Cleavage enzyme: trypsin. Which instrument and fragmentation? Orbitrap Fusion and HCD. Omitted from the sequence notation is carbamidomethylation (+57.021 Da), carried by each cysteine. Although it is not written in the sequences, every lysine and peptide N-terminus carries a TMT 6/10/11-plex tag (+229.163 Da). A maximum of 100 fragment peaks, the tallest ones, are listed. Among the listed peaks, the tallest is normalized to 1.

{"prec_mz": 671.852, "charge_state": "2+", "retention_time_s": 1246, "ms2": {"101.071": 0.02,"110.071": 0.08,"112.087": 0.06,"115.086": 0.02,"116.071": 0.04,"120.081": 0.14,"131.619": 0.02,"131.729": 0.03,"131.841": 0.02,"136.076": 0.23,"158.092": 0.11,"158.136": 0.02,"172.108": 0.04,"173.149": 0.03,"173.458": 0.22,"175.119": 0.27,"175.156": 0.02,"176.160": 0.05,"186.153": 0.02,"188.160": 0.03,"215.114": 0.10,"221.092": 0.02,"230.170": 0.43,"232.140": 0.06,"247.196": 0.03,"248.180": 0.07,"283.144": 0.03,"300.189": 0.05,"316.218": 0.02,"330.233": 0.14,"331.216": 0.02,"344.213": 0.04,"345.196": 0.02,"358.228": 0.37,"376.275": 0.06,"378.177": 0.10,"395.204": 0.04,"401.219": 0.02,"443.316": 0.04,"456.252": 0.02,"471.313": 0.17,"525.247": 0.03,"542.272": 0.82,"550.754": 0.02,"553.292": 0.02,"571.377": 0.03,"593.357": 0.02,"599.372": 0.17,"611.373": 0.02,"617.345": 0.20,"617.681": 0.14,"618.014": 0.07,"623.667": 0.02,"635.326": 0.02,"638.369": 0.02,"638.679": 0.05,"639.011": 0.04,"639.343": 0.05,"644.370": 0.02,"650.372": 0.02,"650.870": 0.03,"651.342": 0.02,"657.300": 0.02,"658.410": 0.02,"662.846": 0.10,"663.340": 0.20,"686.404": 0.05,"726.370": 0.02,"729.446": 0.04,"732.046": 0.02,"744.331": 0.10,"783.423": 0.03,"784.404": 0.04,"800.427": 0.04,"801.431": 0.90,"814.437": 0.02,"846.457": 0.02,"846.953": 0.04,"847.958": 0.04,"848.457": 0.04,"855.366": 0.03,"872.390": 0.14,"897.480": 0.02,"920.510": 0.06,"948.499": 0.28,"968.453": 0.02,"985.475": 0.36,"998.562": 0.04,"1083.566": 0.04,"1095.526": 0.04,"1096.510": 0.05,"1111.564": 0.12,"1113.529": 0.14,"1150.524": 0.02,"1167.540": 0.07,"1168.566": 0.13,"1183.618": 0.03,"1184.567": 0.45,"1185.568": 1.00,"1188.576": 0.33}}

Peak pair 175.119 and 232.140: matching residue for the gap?
The residue matching the gap of 57.021 is glycine (G), residue mass 57.021.

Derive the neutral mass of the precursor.
In daltons, 1341.689, from (m/z − 1.00728) × 2.

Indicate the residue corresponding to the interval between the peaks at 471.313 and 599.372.
That is a gap of 128.059, so it matches glutamine (Q) (residue mass 128.059).

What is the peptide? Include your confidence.
QLQSDFYGR 99%

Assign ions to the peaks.
801.431 (b5); 542.272 (y4); 230.170 (tag ion); 358.228 (b1); 985.475 (y8); 948.499 (b6); 175.119 (y1); 136.076 (Y immonium); 663.340 (parent-NH3²⁺); 599.372 (b3); 471.313 (b2); 872.390 (y7); 330.233 (a1); 120.081 (F immonium); 1111.564 (b7); 158.092 (y1-NH3); 744.331 (y6); 215.114 (y2-NH3); 662.846 (parent-H2O²⁺); 378.177 (y3-NH3); 920.510 (a6); 112.087 (R-NH3 immonium); 232.140 (y2); 686.404 (b4); 784.404 (b5-NH3); 443.316 (a2); 1083.566 (a7); 395.204 (y3); 855.366 (y7-NH3); 783.423 (b5-H2O); 525.247 (y4-NH3); 571.377 (a3); 657.300 (y5); 221.092 (internal-YG); 101.071 (Q immonium); 968.453 (y8-NH3); 658.410 (a4)

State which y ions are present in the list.
y1, y2, y3, y4, y5, y6, y7 and y8.